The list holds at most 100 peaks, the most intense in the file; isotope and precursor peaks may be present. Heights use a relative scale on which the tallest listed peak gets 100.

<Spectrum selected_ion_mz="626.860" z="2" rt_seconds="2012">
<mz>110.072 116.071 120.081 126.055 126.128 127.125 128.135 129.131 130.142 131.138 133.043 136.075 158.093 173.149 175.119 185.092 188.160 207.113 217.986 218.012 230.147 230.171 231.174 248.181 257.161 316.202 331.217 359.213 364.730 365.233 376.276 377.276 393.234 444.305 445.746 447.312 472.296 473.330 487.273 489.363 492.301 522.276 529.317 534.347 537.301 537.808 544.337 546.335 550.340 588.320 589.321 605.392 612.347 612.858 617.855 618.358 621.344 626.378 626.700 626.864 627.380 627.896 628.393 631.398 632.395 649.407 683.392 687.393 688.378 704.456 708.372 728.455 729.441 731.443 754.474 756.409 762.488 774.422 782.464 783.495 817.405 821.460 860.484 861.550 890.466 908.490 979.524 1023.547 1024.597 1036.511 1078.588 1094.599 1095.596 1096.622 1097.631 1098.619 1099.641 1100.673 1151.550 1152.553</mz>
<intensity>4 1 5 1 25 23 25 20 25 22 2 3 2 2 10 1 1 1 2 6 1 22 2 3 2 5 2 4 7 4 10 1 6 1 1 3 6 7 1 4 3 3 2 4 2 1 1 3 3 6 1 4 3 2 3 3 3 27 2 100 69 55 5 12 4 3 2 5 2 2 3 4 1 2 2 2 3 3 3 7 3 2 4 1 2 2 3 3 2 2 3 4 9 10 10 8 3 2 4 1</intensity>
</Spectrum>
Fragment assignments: 175.12: y1 +R; 731.44: y7; 860.48: y8 +E; 393.23: b1 +[+229.1629]-Y; 522.28: b2 +E; 621.34: b3 +V; 708.37: b4 +S; 821.46: b5 +I; 908.49: b6 +S; 979.52: b7 +A; 1078.59: b8 +V; 158.09: y1-NH3; 257.16: y2-NH3; 617.86: precursor-H2O²⁺; 136.08: Imm-Y; 230.17: intact tag; 126.13: reporter ion; 127.13: reporter ion; 128.14: reporter ion; 129.13: reporter ion; 130.14: reporter ion; 131.14: reporter ion; 231.17: intact tag iso1; 618.36: precursor-H2O²⁺ iso1
Best candidate: [+229.1629]-YEVSISAVR
Match probability: 99%
Molecular formula: C53[13C]4H94N13[15N]O17; Explained intensity: 30%; Cleavages seen: 8 of 8; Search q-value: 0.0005
Probably co-isolated: [+229.1629]-YVIVSSK[+229.1629]/2 at m/z 627.40, with 376.28: y1; 492.30: b2; 550.34: y3; 649.41: y4; 704.46: b4; 762.49: y5

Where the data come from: Taxonomy: Rattus norvegicus. Sample details: material: adenohypophysis; multiplexed conditions: negative control and GnRH (gonadorelin) treated. Enzyme used for proteolysis: trypsin. Fragmentation was carried out by HCD, with Q Exactive HF as the instrument.